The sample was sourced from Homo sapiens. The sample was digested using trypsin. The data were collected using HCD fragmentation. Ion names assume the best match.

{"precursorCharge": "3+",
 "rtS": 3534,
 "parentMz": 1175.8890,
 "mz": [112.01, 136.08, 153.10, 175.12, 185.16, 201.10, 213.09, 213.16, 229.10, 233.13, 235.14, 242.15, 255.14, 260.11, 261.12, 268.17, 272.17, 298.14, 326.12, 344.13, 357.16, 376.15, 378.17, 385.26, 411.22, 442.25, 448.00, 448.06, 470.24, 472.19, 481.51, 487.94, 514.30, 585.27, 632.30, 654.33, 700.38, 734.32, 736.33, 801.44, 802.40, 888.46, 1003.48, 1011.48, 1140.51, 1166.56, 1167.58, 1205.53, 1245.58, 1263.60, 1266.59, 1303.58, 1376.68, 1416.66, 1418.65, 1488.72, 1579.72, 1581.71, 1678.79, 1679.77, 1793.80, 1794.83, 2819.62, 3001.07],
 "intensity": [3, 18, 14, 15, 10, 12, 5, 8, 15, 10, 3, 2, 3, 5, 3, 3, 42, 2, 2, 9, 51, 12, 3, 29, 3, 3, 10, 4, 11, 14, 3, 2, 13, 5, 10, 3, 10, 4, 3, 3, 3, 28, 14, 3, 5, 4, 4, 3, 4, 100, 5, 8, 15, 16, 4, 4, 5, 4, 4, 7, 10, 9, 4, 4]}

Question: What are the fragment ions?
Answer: imm(Y) 136.08, y1 175.12, a2 185.16, internal-PM-CO 201.10, internal-DP 213.09, b2 213.16, internal-PM 229.10, internal-PY-CO 233.13, internal-QL 242.15, y2-NH3 255.14, internal-MQ 260.11, internal-PY 261.12, y2 272.17, internal-DPM 344.13, internal-PMQ 357.16, internal-PYD 376.15, internal-YVD 378.17, y3 385.26, b4-H2O 411.22, internal-PMQL 470.24, internal-DPMQ 472.19, y4 514.30, y10++ 632.30, y5 700.38, y7 888.46, y8 1003.48, b10 1011.48, b11 1140.51, y9 1166.56, y10-H2O 1245.58, y10 1263.60, b12 1303.58, y11 1376.68, b13 1416.66, b14 1579.72, b15 1678.79, b16 1793.80

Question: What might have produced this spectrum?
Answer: VIESVSSDGHEYIYVDPMQLPYDSTWELPR
Confidence: 99%

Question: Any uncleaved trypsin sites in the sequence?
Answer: Count: 0.

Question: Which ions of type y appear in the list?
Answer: y1, y2, y3, y4, y5, y7, y8, y9, y10 and y11.